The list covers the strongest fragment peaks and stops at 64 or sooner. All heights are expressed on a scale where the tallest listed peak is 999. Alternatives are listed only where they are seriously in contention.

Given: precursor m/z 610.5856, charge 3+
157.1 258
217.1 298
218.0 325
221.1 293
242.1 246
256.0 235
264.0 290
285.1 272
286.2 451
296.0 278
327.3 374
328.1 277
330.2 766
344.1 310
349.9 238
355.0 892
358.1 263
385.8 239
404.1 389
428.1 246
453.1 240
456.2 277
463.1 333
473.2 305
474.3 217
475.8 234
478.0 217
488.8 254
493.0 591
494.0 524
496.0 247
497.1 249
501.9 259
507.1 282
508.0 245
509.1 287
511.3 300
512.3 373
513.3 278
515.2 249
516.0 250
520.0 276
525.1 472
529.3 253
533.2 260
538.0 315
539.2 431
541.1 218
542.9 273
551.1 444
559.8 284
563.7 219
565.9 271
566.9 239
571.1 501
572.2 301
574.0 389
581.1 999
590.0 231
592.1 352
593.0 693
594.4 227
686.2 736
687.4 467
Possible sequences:
#1 RVAEDDEDDDVDT[+79.9663]KK - 0.95
PTMs: phosphorylation on T13 | Formula: C69H113N20O36P | Calculated mass: 1828.7364 Da | Protein: Prothymosin alpha (Ptma, P26350) | Position in protein: 90-104 | Protein's organism: Mus musculus | Order not shown by the fragments: R1-V2, E4-D6, E7-K15
Fragment annotation: b2 at 256.0, b5++ or y4++ at 286.2, b3 at 327.3, y3-H3PO4 at 358.1, y3 or b4 at 456.2, y4-H3PO4 at 473.2, y4 or b5 at 571.1, b10++ or y10-H3PO4++ at 581.1, b6 at 686.2

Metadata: Sample origin: Mus musculus. Instrument | Orbitrap Fusion Lumos. Low-resolution MS/MS; allow 0.5 m/z on fragment masses.